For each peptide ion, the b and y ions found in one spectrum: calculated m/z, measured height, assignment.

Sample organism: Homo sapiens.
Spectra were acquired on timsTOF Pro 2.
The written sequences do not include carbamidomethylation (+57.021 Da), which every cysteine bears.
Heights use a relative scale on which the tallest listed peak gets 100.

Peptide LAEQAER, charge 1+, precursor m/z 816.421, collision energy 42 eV
304.162	69	y2
314.171	87	b3
375.199	85	y3
442.230	43	b4
503.257	100	y4
513.267	44	b5
632.300	69	y5

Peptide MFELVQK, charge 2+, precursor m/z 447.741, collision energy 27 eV
275.171	100	y2
374.240	84	y3
408.159	43	b3
487.324	45	y4
616.366	73	y5
763.435	25	y6

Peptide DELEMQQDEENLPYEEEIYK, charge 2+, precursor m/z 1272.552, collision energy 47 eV
310.176	100	y2
358.161	36	b3
423.260	65	y3
487.203	20	b4
552.303	55	y4
618.244	44	b5
681.345	18	y5
746.303	45	b6
810.388	79	y6
989.388	86	b8
1070.504	35	y8
1118.431	35	b9

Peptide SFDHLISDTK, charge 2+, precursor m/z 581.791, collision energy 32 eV
235.108	76	b2
248.160	100	y2
350.135	27	b3
363.187	55	y3
450.219	29	y4
487.194	38	b4
563.304	47	y5
600.278	77	b5
676.388	55	y6
713.362	64	b6
800.394	26	b7
813.446	53	y7
915.421	24	b8
928.473	49	y8
1016.468	11	b9

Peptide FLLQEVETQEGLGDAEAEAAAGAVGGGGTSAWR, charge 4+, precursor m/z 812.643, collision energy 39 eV
261.160	53	b2
474.238	15	y10++
502.302	80	b4
519.267	20	y4
631.345	36	b5
677.337	32	y6
730.413	67	b6
734.358	100	y7
791.379	71	y8
809.384	56	y18++
848.401	50	y9
859.456	36	b7
947.469	56	y10
960.504	21	b8
1075.528	15	y12
1088.562	15	b9
1146.565	17	y13

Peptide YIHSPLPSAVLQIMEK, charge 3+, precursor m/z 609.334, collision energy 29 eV
276.155	67	y2
381.215	74	y6++
407.196	37	y3
448.237	37	b8++
483.756	12	b9++
501.246	57	b4
520.280	12	y4
533.290	55	b10++
558.310	74	y10++
598.298	15	b5
648.339	61	y5
711.382	100	b6
761.423	37	y6
860.491	35	y7
966.504	12	b9
1018.560	15	y9
1065.573	37	b10
1115.613	15	y10

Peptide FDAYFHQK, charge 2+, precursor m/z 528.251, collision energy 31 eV
263.103	100	b2
412.230	82	y3
559.299	16	y4
722.362	56	y5
793.399	41	y6
908.426	41	y7

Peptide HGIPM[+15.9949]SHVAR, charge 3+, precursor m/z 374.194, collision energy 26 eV
285.161	79	y5++
308.172	100	b3
345.224	85	y3
358.679	17	y6++
407.205	37	y7++
482.283	44	y4
569.315	39	y5
813.404	13	y7

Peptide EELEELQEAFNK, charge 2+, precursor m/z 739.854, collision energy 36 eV
259.092	100	b2
261.156	32	y2
372.177	35	b3
408.224	51	y3
479.261	48	y4
501.219	52	b4
608.304	62	y5
630.262	18	b5
736.362	65	y6
743.346	29	b6
849.446	68	y7
871.404	35	b7
978.489	35	y8
1071.484	25	b9
1107.532	10	y9
1220.616	9	y10

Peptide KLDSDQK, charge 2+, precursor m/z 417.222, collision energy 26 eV
275.171	7	y2
357.213	28	b3
390.198	31	y3
444.245	29	b4
477.230	40	y4
559.272	32	b5
592.257	40	y5
687.331	8	b6
705.341	100	y6